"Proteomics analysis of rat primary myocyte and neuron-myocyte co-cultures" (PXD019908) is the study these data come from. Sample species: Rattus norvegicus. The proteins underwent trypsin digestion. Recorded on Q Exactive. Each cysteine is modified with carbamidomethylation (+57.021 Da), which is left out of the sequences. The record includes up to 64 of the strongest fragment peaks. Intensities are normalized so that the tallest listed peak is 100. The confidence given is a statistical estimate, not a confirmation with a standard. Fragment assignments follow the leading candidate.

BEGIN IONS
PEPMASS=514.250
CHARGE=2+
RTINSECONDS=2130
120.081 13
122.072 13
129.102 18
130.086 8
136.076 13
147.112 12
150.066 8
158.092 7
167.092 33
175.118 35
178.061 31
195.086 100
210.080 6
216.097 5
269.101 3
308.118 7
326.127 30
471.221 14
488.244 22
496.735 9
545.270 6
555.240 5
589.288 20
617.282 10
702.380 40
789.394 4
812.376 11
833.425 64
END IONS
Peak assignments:
175.118 y1 +R
488.244 y4 +PSE
589.288 y5 +T
702.380 y6 +L
195.086 b2 +GH
326.127 b3 +M
158.092 y1-NH3
471.221 y4-NH3
308.118 b3-H2O
167.092 a2
Candidate: GHMLTPSER
Probability correct: 0.99
Matched intensity: 56%; Bond coverage: 5 of 8; Organism: Rattus norvegicus; Order not shown by the fragments: G1-H2, P6-E8